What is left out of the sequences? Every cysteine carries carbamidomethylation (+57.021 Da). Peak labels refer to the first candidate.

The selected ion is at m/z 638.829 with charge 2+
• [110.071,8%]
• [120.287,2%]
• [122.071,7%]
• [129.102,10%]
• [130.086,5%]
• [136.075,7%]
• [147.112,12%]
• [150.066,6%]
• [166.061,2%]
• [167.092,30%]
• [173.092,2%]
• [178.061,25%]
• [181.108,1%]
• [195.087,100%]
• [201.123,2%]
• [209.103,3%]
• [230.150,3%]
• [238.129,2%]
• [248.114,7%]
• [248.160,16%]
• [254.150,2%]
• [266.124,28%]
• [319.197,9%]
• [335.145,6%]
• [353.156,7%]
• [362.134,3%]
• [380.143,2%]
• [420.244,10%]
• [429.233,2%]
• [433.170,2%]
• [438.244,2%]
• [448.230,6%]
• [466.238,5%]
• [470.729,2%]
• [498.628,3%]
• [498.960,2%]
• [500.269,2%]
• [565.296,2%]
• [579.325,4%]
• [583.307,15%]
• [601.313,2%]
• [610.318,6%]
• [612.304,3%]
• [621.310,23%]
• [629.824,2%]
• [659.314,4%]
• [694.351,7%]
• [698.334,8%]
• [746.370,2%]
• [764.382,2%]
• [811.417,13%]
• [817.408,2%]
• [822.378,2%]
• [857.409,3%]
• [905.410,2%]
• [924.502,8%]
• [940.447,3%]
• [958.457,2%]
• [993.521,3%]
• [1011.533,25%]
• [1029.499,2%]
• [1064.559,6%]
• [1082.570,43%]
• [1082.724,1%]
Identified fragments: 147.112 [y1+ +K] | 248.160 [y2+ +T] | 319.197 [y3+ +A] | 420.244 [y4+ +T] | 583.307 [y5+ +Y] | 698.334 [y6+ +D] | 811.417 [y7+ +L] | 924.502 [y8+ +L] | 1011.533 [y9+ +S] | 1082.570 [y10+ +A] | 610.318 [y11++ +H] | 195.087 [b2+ +GH] | 266.124 [b3+ +A] | 353.156 [b4+ +S] | 466.238 [b5+ +L] | 579.325 [b6+ +L] | 694.351 [b7+ +D] | 857.409 [b8+ +Y] | 958.457 [b9+ +T] | 1029.499 [b10+ +A] | 129.102 [y1-H2O+] | 130.086 [y1-NH3+] | 230.150 [y2-H2O+] | 565.296 [y5-H2O+] | 993.521 [y9-H2O+] | 1064.559 [y10-H2O+] | 601.313 [y11-H2O++] | 248.114 [b3-H2O+] | 335.145 [b4-H2O+] | 448.230 [b5-H2O+] | 940.447 [b9-H2O+] | 470.729 [b9-H2O++] | 167.092 [a2+] | 238.129 [a3+] | 438.244 [a5+] | 629.824 [parent-H2O++] | 173.092 [int(TA)] | 181.108 [int(HA-CO)] | 201.123 [int(SL)] | 209.103 [int(HA)] | 362.134 [int(DYT-H2O)] | 380.143 [int(DYT)] | 429.233 [int(SLLD)] | 110.071 [imm. H] | 136.075 [imm. Y]
Best hit: GHASLLDYTATK
Posterior probability: 0.99
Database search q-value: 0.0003
Observed mass: 1275.643 Da
Order taken from the database: none

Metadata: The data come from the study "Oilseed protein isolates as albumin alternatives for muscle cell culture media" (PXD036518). The sample: organism: Brassica napus; material: rapeseed protein isolate; extract: alkaline extraction, acid precipitation, soluble at pH 7.2, ultrafiltration 3 kDa. Digestion enzyme: trypsin. How were the spectra acquired? On Orbitrap Exploris 480, using HCD.